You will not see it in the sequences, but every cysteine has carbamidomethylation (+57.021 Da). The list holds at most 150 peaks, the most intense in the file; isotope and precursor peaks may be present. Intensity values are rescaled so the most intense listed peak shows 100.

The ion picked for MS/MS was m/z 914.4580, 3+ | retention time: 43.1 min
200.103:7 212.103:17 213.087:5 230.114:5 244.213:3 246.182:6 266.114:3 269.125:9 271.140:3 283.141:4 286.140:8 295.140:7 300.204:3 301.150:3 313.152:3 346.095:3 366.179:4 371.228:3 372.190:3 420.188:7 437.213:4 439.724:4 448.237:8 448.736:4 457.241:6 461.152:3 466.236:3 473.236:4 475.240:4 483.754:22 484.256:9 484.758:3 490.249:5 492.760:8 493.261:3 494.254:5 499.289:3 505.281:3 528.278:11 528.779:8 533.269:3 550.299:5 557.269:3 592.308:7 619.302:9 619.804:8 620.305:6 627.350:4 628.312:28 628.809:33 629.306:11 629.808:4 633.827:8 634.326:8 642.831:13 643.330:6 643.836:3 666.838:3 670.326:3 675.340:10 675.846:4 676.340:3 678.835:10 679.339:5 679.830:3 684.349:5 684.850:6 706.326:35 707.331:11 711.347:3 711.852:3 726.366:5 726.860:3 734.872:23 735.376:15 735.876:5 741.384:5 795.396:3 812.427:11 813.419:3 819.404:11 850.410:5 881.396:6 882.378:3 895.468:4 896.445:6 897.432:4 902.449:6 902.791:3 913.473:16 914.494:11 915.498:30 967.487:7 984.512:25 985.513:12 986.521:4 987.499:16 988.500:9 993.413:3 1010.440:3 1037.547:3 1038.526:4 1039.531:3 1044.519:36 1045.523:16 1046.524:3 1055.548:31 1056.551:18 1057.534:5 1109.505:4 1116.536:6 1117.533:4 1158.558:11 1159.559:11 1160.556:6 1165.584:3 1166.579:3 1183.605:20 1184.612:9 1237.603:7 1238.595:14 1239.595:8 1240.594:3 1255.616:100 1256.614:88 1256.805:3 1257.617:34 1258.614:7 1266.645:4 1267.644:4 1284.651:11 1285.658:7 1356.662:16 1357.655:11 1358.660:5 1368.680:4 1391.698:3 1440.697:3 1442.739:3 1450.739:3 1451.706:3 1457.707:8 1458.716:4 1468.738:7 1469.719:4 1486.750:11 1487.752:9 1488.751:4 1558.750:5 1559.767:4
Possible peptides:
* KLEQQNATAAQTTTPNGPAISEDEVK, probability 99%
Modified residues: none | Elemental formula: C114H189N33O45 | Calculated monoisotopic mass: 2740.3515 Da | Precursor mass error: +0.2 ppm | Matched intensity: 82% | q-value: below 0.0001 | Protein's organism: Entamoeba histolytica | Neutral mass: 2740.352 Da
Fragment annotation:
- y12, 1255.616
- y12 iso1, 1256.614
- y10, 1044.519
- y6, 706.326
- y12 iso2, 1257.617
- y12 2+ iso1, 628.809
- b10, 1055.548
- y12 2+, 628.312
- b9, 984.512
- b14-H2O 2+, 734.872
- b9-H2O 2+, 483.754
- b11, 1183.605
- b10 iso1, 1056.551
- int PN, 212.103
- y9, 987.499
- y13, 1356.662
- y10 iso1, 1045.523
- b14-H2O 2+ iso1, 735.376
- y12-NH3, 1238.595
- b12 2+, 642.831
- b9 iso1, 985.513
- y13 iso1, 1357.655
- b7, 812.427
- y7, 819.404
- y12 2+ iso2, 629.306
- b14, 1486.750
- b10 2+, 528.278
- y11 iso1, 1159.559
- y6 iso1, 707.331
- b12, 1284.651
- y11, 1158.558
- y13 2+, 678.835
- y9 iso1, 988.500
- b11 iso1, 1184.612
- b14 iso1, 1487.752
- b9-H2O 2+ iso1, 484.256
- int PNG, 269.125
- b8-H2O 2+, 448.237
- b12-H2O 2+ iso1, 634.326
- b12-H2O 2+, 633.827
- y12-NH3 iso1, 1239.595
- y14, 1457.707
- b10 2+ iso1, 528.779
- b9 2+, 492.760
- y12-H2O, 1237.603
- b11 2+, 592.308
- y12 iso3, 1258.614
- b9-NH3, 967.487
- b12 iso1, 1285.658
- int TPN-H2O, 295.140
- int AQ, 200.103
- b14-H2O, 1468.738
- b8-NH3, 896.445
- b8 2+, 457.241
- b13-H2O 2+ iso1, 684.850
- b12 2+ iso1, 643.330
- y11 iso2, 1160.556
- y2, 246.182
- int QT, 230.114
- b6, 741.384
- int PNGPAI, 550.299
- y9 2+, 494.254
- y13 iso2, 1358.660
- y4, 490.249
- y15, 1558.750
- b13-H2O 2+, 684.349
- b14-H2O 2+ iso2, 735.876
- y13 2+ iso1, 679.339
- b14-NH3, 1469.719
- y12 2+ iso3, 629.808
- b9 iso2, 986.521
- int AQT-H2O, 283.141
- b5, 627.350
- b12-H2O iso1, 1267.644
- y8-NH3 2+, 437.213
- b8-H2O, 895.468
- y14 iso1, 1458.716
- b14 iso2, 1488.751
- b10-NH3, 1038.526
- int PNGP, 366.179
- b8-H2O 2+ iso1, 448.736
- b12-H2O, 1266.645
- b13-NH3, 1368.680
- y10 iso2, 1046.524
- int AAQ, 271.140
- int TAAQ, 372.190
- b4, 499.289
- b3, 371.228
- b11-NH3, 1166.579
- int SEDE, 461.152
- y13-NH3 2+, 670.326
- b9 2+ iso1, 493.261
- b12 2+ iso2, 643.836
- y12-NH3 iso2, 1240.594
- b10-H2O, 1037.547
- b9-H2O 2+ iso2, 484.758
- y14-NH3, 1440.697
- int AQT, 301.150
- b7-NH3, 795.396
- int TPN, 313.152
- b11-H2O, 1165.584
- b10-NH3 iso1, 1039.531

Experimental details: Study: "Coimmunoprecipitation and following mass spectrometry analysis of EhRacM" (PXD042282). Taxon: Entamoeba histolytica HM-1:IMSS. Peptides were produced with trypsin as the protease. Tandem mass spectra were obtained on Orbitrap Fusion Lumos.